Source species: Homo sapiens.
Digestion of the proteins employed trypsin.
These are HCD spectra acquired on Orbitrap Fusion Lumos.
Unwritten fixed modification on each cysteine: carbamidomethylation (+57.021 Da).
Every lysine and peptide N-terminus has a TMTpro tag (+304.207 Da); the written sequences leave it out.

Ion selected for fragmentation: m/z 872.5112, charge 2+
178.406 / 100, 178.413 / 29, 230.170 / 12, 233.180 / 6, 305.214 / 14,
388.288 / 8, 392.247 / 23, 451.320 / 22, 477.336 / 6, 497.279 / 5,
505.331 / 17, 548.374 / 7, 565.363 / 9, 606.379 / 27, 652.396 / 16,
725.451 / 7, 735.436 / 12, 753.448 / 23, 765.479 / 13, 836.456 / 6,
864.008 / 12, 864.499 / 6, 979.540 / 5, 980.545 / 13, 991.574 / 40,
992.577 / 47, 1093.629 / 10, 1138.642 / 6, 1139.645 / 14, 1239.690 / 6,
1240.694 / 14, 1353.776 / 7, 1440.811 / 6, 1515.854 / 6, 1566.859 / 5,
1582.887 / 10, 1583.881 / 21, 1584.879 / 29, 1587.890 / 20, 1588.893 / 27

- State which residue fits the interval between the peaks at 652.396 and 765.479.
  Taking the difference yields 113.083, in agreement with leucine or isoleucine (L/I), residue mass 113.084.

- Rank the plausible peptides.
  SITFPELSNK, probability 99%

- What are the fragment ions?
  451.320 (y1+), 565.363 (y2+), 652.396 (y3+), 765.479 (y4+), 991.574 (y6+), 1138.642 (y7+), 1239.690 (y8+), 392.247 (b1+), 505.331 (b2+), 606.379 (b3+), 753.448 (b4+), 979.540 (b6+), 735.436 (b4-H2O+), 477.336 (a2+), 725.451 (a4+), 305.214 (intact tag), 992.577 (y6+ 13C)

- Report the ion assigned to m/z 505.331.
  m/z 505.331 is identified as b2+, representing the first 2 residues (SI), charge 1+.

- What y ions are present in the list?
  y1, y2, y3, y4, y6, y7 and y8.

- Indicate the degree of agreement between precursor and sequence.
  Using the theoretical m/z of 872.5105, one obtains an error of +0.8 ppm.

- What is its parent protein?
  Beta-hexosaminidase subunit beta (HEXB, P07686), residues 248 to 257.